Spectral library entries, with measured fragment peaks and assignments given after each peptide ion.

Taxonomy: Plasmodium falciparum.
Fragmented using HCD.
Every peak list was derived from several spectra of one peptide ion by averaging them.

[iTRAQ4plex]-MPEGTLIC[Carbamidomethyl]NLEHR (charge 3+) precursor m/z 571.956
110.072 270 immonium H
136.076 102
145.109 323 tag ion
156.077 44
158.093 81 y1-NH3
175.119 483 y1
183.113 42
199.108 99 internal-PE-CO
221.104 43
227.103 158 internal-PE
228.183 39
230.060 46
248.155 118 a1
249.099 79
252.146 90
275.081 114 internal-C[Carbamidomethyl]N
276.150 300 b1
277.141 51
278.125 44
284.125 167 internal-PEG
291.216 393
294.168 88 y2-H2O
295.152 135 y2-NH3
312.178 599 y2
341.146 50
348.238 69
357.178 59 internal-NLE
367.162 214
385.173 109 internal-PEGT
388.166 65 internal-IC[Carbamidomethyl]N
404.300 75
406.182 92 y6-NH3++
414.694 102 y6++
423.211 55 y3-H2O
441.221 265 y3
452.252 43
470.262 66
471.234 69 y7++
480.247 85 y12+++
498.257 85 internal-PEGTL
502.246 182 b3
554.306 286 y4
559.268 211 b4
564.290 50
614.313 40
616.287 228
632.321 59 a5
640.302 43
642.305 863 b5-H2O
651.322 112 y5-NH3
660.316 430 b5
668.349 551 y5
679.317 70
719.859 92 y12++
729.373 76
745.405 72 a6
755.390 261 b6-H2O
773.400 411 b6
811.354 186 y6-NH3
828.380 999 y6
839.348 46
886.485 101 b7
924.438 42 y7-NH3
941.464 248 y7
Confidence: 0.99

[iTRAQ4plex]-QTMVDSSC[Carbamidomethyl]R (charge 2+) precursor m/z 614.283
140.081 21
145.108 75 tag ion
157.107 24 y1-H2O
158.092 56 y1-NH3
162.134 37
173.515 21
175.119 173 y1
245.171 19 a1
254.161 19
272.172 184
273.168 47 b1
291.215 80
301.059 22
318.121 20 y2-NH3
357.066 24
359.210 56
374.215 36 b2
388.267 29
388.366 20
405.257 42
422.181 22 y3
433.233 34
446.872 21
447.882 21
461.230 86
473.229 24
477.259 36 a3
487.245 20 b3-H2O
491.202 37 y4-H2O
492.187 35 y4-NH3
505.257 74 b3
509.213 999 y4
516.286 20
537.223 27
568.777 28
576.328 25 a4
583.764 26
592.270 42
592.376 163
593.328 35
596.268 22
596.766 30
599.281 20
604.324 128 b4
604.768 34
605.275 228 p-H2O++
605.770 450 p-NH3++
607.215 38 y5-NH3
607.653 43
607.947 20
607.997 22
624.240 225 y5
700.409 19
702.327 27 b5-NH3
718.349 20
719.350 278 b5
723.308 138 y6
854.347 134 y7
890.362 47
954.357 41
955.395 357 y8
1065.443 36
1066.434 71
1083.451 178
Confidence: 0.99

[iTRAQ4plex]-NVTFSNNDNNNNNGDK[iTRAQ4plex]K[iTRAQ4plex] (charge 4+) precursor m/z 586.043
110.072 734
127.087 75
136.062 68
136.076 111
145.109 384 tag ion
156.077 56
157.061 81
163.119 138
167.046 67
175.119 103
184.072 191 internal-SN-H2O
185.056 70
195.041 143
202.083 152 internal-SN
212.067 277
221.131 101
228.183 151
229.094 207 internal-NN
230.078 89 internal-ND
252.110 122
259.153 625 b1
282.210 999 y2++
291.216 882 y1
299.099 62
301.200 61
309.084 137
326.110 64
330.227 160 a2
358.221 532 b2
368.235 259 y4++
404.300 382
405.259 73
408.230 77
415.243 166
416.744 64 y5-NH3++
419.311 231
425.257 266 y5++
441.259 828 b3-H2O
459.270 517 b3
465.250 114
473.765 141 y6-NH3++
482.278 250 y6++
520.636 80
522.272 123
530.786 140 y7-NH3++
535.341 64
539.299 211 y7++
560.333 58
563.414 572 y2
578.344 107 a4
579.297 88
587.809 110 y8-NH3++
588.328 208 b4-H2O
596.322 109 y8++
606.339 210 b4
627.802 57
636.317 102
644.831 110 y9-NH3++
653.343 104 y9++
675.362 198 b5-H2O
693.375 96 b5
735.463 139 y4
807.412 103 b6
849.505 65 y5
Confidence: 0.99

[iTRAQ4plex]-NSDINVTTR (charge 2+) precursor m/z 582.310
145.109 264 tag ion
175.119 174 y1
224.162 81
291.215 555
337.210 75
371.240 116
378.247 155
392.263 91
402.246 108
404.298 87
409.935 82
429.258 108
447.270 92
447.315 286
461.211 576 b3
476.229 95
491.332 83
493.309 127
503.271 73
505.920 245
516.253 400
516.324 74
518.342 252
528.328 153
546.338 144
558.308 73
559.344 130
559.851 200
560.340 146
562.314 189
569.648 98
569.981 71
570.304 82
572.072 101
572.821 85
573.306 242 p-H2O++
573.798 285 p-NH3++
575.976 290
576.311 318
576.645 175
577.070 94
590.325 192 y5
603.365 83
613.380 117
619.828 135
629.337 263
631.400 89
646.355 96
656.385 96
673.411 999
676.371 81
688.337 236 b5
689.396 244
703.410 584 y6
735.894 77
743.380 148
787.409 114 b6
791.410 122
799.923 85
818.437 84 y7
857.423 116
905.469 259 y8
971.463 75
1019.509 389
Confidence: 0.99